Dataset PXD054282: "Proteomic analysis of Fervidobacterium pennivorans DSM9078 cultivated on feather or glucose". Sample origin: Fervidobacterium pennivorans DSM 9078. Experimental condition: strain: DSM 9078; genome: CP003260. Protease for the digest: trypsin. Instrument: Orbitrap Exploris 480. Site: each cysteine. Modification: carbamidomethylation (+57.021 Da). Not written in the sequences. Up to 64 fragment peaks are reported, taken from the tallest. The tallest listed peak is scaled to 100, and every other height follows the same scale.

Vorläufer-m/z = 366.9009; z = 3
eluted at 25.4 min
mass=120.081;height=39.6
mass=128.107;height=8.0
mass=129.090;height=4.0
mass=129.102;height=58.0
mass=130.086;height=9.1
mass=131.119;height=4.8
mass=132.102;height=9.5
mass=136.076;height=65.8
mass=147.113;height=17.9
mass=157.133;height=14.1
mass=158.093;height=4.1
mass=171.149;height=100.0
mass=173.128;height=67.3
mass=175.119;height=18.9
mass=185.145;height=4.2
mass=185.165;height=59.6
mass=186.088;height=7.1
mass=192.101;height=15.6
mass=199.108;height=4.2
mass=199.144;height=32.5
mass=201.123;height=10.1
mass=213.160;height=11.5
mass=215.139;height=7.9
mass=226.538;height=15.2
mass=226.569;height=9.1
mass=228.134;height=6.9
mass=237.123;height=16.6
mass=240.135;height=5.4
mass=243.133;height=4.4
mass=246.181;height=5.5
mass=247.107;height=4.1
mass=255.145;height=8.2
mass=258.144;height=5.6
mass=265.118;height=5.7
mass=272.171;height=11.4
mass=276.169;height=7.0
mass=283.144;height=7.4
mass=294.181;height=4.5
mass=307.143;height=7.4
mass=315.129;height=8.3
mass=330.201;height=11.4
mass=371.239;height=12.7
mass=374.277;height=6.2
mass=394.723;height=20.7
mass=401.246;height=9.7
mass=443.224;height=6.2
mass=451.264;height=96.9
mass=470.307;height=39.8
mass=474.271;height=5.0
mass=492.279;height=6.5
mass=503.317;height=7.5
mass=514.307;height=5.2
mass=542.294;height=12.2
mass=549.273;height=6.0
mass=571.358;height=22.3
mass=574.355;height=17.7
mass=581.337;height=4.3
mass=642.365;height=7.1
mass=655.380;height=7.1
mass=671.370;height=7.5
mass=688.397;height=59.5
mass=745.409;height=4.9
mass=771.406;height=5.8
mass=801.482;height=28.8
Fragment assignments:
* 129.102 = y1-18
* 130.086 = y1-17
* 147.113 = y1
* 171.149 = a2
* 199.144 = b2
* 246.181 = y2
* 315.129 = int. NAE
* 374.277 = y3
* 401.246 = y7^2+
* 443.224 = int. NAEK
* 503.317 = y4
* 574.355 = y5
* 671.370 = y6-17
* 688.397 = y6
* 801.482 = y7
Match: VVVINAEKVK (confidence 0.99)
Chemical formula: C50H91N13O14; Explained intensity: 33%; Cleavages seen: 8 of 9; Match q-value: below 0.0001; Taxon: Fervidobacterium pennivorans; Specificity: one end was not made by the enzyme; Stretches of unproven order: none